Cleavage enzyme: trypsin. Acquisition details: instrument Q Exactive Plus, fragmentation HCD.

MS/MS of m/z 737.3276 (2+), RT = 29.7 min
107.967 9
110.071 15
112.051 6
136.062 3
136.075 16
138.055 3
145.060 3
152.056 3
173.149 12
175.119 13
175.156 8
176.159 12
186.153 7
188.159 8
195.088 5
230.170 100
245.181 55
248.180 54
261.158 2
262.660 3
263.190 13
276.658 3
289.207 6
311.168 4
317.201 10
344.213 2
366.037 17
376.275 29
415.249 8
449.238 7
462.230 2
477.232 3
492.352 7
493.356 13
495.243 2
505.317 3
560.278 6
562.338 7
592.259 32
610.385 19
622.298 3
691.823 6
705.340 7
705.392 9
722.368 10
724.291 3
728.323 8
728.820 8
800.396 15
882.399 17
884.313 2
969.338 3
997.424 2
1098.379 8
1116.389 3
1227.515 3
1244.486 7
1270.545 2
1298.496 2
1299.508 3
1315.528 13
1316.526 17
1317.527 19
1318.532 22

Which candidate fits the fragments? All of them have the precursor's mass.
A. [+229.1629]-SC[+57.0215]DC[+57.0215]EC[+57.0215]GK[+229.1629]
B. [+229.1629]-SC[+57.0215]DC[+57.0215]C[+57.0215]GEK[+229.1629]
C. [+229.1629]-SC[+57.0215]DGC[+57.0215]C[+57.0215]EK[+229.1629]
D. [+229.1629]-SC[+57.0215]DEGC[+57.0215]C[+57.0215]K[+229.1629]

Choose B, [+229.1629]-SC[+57.0215]DC[+57.0215]C[+57.0215]GEK[+229.1629]. The b and y ion matches total 8 for A, 11 for B, 9 for C and 7 for D.

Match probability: 99%
Fragment assignments:
ion	m/z
y1	376.28
y2	505.32
y3	562.34
y4	722.37
y5	882.40
y6	997.42
b1	317.20
b2	477.23
b3	592.26
b6	969.34
b7	1098.38
y4-NH3	705.34
a1	289.21
a2	449.24
p-H2O^2	728.32
p-NH3^2	728.82
cleaved tag	230.17